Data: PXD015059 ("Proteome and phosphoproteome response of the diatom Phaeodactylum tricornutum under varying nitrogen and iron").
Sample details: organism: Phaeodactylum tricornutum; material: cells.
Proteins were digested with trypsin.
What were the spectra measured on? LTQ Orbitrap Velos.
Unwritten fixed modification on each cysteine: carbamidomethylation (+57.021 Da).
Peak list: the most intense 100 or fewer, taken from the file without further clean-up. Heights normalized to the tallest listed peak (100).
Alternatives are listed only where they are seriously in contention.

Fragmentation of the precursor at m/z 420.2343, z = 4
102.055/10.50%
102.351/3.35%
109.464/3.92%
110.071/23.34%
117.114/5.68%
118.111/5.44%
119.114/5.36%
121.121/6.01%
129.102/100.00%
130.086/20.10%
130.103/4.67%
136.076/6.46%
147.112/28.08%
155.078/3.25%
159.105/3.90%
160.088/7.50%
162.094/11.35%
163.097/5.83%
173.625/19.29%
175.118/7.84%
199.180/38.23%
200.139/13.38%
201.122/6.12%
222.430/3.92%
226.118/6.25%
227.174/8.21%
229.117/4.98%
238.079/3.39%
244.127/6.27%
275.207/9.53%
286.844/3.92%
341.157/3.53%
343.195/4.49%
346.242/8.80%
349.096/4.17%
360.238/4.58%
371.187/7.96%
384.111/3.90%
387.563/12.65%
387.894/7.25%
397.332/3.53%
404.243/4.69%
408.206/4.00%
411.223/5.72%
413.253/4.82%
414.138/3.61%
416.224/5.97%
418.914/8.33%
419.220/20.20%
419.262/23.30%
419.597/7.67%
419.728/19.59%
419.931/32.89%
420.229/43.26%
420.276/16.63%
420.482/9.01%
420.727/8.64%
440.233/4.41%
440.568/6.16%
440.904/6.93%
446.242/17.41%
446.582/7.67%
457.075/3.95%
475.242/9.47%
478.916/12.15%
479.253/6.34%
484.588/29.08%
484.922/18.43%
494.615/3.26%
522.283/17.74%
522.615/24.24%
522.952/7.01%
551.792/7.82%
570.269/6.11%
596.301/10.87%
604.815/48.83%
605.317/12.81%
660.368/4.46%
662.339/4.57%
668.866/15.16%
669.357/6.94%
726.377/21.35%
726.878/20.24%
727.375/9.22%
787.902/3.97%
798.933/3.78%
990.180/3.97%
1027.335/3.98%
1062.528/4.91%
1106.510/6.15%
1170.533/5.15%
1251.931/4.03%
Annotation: 102.055 -> E immonium | 129.102 -> y1-H2O | 130.086 -> y1-NH3 | 136.076 -> Y immonium | 147.112 -> y1 | 173.625 -> y3++ | 199.180 -> a2 | 200.139 -> AK internal | 201.122 -> LD-CO internal | 227.174 -> b2 | 229.117 -> LD internal | 244.127 -> DK internal | 275.207 -> y2 | 346.242 -> y3 | 446.242 -> y11+++ | 484.588 -> y12+++ | 484.922 -> y12+++ 13C | 522.283 -> y13+++ | 522.615 -> y13+++ 13C | 522.952 -> y13+++ 13C2 | 551.792 -> b9++ | 596.301 -> y10-NH3++ | 604.815 -> y10++ | 605.317 -> y10++ 13C | 668.866 -> y11++ | 726.377 -> y12++ | 726.878 -> y12++ 13C | 727.375 -> y12++ 13C2
Interpretation: LLDKYRPESTEAKK - almost certain
Explained intensity: 52%
Bond coverage: 8 of 13
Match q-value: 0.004
Precursor neutral mass: 1676.908 Da
Order taken from the database: Y5-S9, T10-E11